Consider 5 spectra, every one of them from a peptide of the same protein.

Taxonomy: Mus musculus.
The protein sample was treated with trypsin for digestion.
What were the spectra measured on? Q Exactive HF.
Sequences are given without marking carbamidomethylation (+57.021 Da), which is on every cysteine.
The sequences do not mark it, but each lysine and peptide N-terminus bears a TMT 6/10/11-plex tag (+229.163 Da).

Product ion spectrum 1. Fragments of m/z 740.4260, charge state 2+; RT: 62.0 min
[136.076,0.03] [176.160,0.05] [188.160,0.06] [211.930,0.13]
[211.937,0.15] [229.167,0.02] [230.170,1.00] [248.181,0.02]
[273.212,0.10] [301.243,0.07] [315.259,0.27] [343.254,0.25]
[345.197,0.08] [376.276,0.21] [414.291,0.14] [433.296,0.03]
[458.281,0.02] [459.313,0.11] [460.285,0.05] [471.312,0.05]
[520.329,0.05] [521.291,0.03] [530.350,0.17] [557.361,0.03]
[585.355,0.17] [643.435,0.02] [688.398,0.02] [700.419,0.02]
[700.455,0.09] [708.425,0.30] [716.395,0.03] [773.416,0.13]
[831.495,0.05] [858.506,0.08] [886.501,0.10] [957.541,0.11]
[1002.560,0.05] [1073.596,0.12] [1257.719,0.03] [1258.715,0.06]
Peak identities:
- 376.28: y1 +K
- 343.25: b1 +I
- 414.29: b2 +A
- 471.31: b3 +G
- 585.36: b4 +N
- 716.40: b5 +M
- 773.42: b6 +G
- 886.50: b7 +L
- 957.54: b8 +A
- 459.31: y2-CH4SO
- 530.35: y3-CH4SO
- 643.44: y4-CH4SO
- 700.46: y5-CH4SO
- 831.50: y6-CH4SO
- 1002.56: y8-CH4SO
- 1073.60: y9-CH4SO
- 315.26: a1
- 557.36: a4
- 688.40: a5
- 858.51: a7
- 708.43: p-CH4SO²⁺
- 230.17: cleaved tag
Peptide call: IAGNMGLAM[Oxidation]K, probability 0.99

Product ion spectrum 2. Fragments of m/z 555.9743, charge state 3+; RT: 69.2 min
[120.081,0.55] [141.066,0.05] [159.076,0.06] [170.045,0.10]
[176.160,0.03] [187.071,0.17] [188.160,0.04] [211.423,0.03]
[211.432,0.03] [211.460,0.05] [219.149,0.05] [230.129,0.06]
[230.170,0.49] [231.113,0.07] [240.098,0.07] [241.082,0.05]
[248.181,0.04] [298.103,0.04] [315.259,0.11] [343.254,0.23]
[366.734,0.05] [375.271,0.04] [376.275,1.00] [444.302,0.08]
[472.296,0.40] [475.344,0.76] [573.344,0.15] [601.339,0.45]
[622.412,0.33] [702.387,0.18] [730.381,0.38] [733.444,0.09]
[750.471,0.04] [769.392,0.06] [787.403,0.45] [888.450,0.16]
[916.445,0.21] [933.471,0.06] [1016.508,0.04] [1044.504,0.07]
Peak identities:
- 376.28: y1 +K
- 475.34: y2 +V
- 622.41: y3 +F
- 750.47: y4 +Q
- 343.25: b1 +L
- 472.30: b2 +E
- 601.34: b3 +E
- 730.38: b4 +E
- 787.40: b5 +G
- 916.45: b6 +E
- 1044.50: b7 +Q
- 733.44: y4-NH3
- 769.39: b5-H2O
- 315.26: a1
- 444.30: a2
- 573.34: a3
- 702.39: a4
- 888.45: a6
- 1016.51: a7
- 159.08: int. EG-CO
- 187.07: int. EG
- 120.08: immonium F
- 230.17: cleaved tag
Peptide call: LEEEGEQFVK, probability 0.99

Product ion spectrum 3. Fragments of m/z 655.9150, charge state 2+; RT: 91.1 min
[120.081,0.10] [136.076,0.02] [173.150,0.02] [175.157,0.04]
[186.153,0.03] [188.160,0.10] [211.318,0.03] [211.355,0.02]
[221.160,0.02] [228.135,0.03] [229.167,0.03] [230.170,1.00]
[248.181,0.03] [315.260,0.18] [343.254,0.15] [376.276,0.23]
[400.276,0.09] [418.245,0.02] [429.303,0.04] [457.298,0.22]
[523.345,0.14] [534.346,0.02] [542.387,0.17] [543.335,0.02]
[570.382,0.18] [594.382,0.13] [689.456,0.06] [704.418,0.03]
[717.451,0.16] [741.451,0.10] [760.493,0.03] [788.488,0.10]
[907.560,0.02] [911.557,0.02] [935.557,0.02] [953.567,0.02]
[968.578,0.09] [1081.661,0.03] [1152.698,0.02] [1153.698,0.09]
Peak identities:
- 376.28: y1 +K
- 523.35: y2 +F
- 594.38: y3 +A
- 741.45: y4 +F
- 911.56: y6 +GI
- 968.58: y7 +G
- 343.25: b1 +I
- 400.28: b2 +G
- 457.30: b3 +G
- 570.38: b4 +I
- 717.45: b5 +F
- 788.49: b6 +A
- 935.56: b7 +F
- 315.26: a1
- 429.30: a3
- 542.39: a4
- 689.46: a5
- 760.49: a6
- 907.56: a7
- 228.14: int. GGI
- 120.08: immonium F
- 230.17: cleaved tag
Peptide call: IGGIFAFK, probability 0.99

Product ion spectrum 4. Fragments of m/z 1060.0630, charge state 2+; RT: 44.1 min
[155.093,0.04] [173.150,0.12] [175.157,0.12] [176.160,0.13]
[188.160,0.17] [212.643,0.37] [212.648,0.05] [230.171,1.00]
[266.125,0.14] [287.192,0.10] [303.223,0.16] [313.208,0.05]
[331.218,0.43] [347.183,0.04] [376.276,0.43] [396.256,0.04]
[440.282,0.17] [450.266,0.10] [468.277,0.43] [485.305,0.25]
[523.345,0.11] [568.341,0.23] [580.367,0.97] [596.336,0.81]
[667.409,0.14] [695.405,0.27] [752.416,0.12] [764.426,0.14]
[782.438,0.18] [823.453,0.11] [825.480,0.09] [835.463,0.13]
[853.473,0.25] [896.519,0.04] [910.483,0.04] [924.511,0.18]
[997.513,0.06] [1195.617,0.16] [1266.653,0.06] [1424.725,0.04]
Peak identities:
- 376.28: y1 +K
- 523.35: y2 +F
- 580.37: y3 +G
- 752.42: y5 +GD
- 823.45: y6 +A
- 910.48: y7 +S
- 997.51: y8 +S
- 1195.62: y10 +PT
- 1266.65: y11 +A
- 331.22: b1 +T
- 468.28: b2 +H
- 596.34: b3 +Q
- 695.41: b4 +V
- 782.44: b5 +S
- 853.47: b6 +A
- 924.51: b7 +A
- 1424.73: b13
- 450.27: b2-H2O
- 764.43: b5-H2O
- 835.46: b6-H2O
- 303.22: a1
- 440.28: a2
- 568.34: a3
- 667.41: a4
- 825.48: a6
- 896.52: a7
- 266.13: int. HQ
- 230.17: cleaved tag
Peptide call: THQVSAAPTSSAGDGFK, probability 0.99

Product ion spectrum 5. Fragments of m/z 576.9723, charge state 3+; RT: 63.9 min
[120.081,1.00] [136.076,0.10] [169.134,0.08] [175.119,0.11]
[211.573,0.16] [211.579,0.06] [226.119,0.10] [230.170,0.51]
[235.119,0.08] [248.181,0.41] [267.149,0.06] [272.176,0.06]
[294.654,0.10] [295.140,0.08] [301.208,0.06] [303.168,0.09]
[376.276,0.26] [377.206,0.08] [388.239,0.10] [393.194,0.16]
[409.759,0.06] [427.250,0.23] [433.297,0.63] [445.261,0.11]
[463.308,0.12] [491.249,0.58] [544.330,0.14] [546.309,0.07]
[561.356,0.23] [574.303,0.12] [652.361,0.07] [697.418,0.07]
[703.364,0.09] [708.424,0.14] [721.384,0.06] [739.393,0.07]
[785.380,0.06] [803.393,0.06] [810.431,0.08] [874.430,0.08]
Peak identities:
- 376.28: y1 +K
- 433.30: y2 +G
- 561.36: y3 +Q
- 708.42: y4 +F
- 377.21: b1 +M[Oxidation]
- 491.25: b2 +N
- 803.39: b5 +PQS
- 874.43: b6 +A
- 544.33: y3-NH3
- 427.25: b2-CH4SO
- 652.36: b4-CH4SO
- 739.39: b5-CH4SO
- 785.38: b5-H2O
- 810.43: b6-CH4SO
- 226.12: int. PQ
- 120.08: immonium F
- 230.17: cleaved tag
Peptide call: M[Oxidation]NPQSAFFQGK, probability 0.90

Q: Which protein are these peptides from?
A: Sterol carrier protein 2 (Scp2, P32020).

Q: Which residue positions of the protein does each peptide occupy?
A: THQVSAAPTSSAGDGFK (416-432), LEEEGEQFVK (444-453), IGGIFAFK (455-462), MNPQSAFFQGK (512-522), IAGNMGLAMK (525-534).

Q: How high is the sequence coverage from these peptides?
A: Coverage by residue: 56 of 547 (10%).